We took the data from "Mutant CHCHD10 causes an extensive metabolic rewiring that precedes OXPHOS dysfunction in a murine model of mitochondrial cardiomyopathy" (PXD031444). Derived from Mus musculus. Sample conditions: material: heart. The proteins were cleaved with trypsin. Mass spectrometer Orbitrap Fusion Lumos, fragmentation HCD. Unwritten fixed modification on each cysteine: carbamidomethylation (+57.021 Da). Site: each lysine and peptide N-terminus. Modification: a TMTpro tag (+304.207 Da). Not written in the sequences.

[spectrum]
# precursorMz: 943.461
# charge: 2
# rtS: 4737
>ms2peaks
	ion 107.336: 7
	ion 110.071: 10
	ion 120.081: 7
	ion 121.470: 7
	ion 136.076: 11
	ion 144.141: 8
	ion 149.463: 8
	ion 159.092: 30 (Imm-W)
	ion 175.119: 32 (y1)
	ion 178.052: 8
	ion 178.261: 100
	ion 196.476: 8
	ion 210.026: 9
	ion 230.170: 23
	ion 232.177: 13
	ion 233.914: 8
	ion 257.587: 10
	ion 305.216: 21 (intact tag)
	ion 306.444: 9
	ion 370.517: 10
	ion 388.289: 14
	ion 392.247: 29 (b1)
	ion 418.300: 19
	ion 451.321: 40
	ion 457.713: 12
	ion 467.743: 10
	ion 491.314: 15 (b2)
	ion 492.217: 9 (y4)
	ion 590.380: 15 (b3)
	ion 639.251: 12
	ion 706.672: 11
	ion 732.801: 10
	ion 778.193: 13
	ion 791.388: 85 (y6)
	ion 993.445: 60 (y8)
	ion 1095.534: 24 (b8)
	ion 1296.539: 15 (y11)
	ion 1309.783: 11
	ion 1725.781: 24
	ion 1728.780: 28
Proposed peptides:
1. SVVGMDSDWLMGER [99%]
Modified residues: only the fixed ones
Bonds covered: 7 of 13
Organism: Mus musculus